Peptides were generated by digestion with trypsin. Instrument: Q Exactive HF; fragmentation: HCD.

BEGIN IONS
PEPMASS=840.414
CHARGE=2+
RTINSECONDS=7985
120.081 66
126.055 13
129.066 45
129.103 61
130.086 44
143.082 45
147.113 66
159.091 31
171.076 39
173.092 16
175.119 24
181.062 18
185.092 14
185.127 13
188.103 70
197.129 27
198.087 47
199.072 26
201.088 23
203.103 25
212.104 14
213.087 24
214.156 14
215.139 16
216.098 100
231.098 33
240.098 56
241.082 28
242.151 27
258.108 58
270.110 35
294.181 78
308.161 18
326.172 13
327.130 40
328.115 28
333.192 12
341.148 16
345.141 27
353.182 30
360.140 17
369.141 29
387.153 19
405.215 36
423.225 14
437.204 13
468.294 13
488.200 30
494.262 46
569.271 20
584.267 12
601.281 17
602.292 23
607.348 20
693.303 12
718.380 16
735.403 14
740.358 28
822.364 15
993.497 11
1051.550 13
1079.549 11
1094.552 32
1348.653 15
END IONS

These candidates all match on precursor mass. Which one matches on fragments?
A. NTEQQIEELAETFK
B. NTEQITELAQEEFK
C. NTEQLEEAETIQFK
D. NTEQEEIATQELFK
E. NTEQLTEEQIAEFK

NTEQLTEEQIAEFK, labeled E. Matches among the b and y ions: 5 for A, 7 for B, 5 for C, 4 for D and 10 for E.

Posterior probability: 0.99
Peaks accounted for:
  120.081 imm F
  129.103 y1-18
  130.086 y1-17
  147.113 y1
  173.092 int AE-28
  185.127 int IA
  188.103 a2
  197.129 int LT-18
  198.087 b2-18
  199.072 b2-17
  201.088 int AE
  203.103 int TE-28
  213.087 int TE-18
  214.156 int QL-28
  215.139 int LT
  216.098 b2
  231.098 int TE
  240.098 int EQ-18
  242.151 int QL
  258.108 int EQ
  294.181 y2
  327.130 b3-18
  328.115 b3-17
  345.141 b3
  360.140 int TEE
  369.141 int EEQ-18
  387.153 int EEQ
  405.215 y3-18
  423.225 y3
  488.200 int TEEQ
  494.262 y4
  607.348 y5
  718.380 y6-17
  735.403 y6
  993.497 y8
  1094.552 y9